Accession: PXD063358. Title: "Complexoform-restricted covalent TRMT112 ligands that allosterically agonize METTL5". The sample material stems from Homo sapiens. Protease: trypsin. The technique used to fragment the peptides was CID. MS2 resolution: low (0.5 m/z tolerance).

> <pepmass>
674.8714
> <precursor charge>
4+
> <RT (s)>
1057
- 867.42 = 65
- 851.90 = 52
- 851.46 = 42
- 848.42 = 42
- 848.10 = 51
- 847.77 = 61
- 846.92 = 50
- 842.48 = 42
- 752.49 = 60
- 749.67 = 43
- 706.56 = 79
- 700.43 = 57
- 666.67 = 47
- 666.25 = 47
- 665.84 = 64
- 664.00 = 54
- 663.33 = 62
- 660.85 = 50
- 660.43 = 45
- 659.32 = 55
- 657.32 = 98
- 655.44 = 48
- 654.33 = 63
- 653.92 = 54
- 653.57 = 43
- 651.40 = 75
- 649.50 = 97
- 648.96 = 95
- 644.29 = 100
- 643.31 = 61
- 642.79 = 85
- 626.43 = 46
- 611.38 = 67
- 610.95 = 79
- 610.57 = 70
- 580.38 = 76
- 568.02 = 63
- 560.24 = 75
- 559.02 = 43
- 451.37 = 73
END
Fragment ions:
ion	m/z
y1	451.37
y2	580.38
y3	651.40
y4	752.49
b10(2+)	851.46
y5	867.42
What it could be: {"(tmtpro)-KK(tmtpro)PEEEGSAHQDTAEK(tmtpro)": "very weak", "K(tmtpro)K(tmtpro)PEEEGSAHQDTAEK(tmtpro)": "very weak"}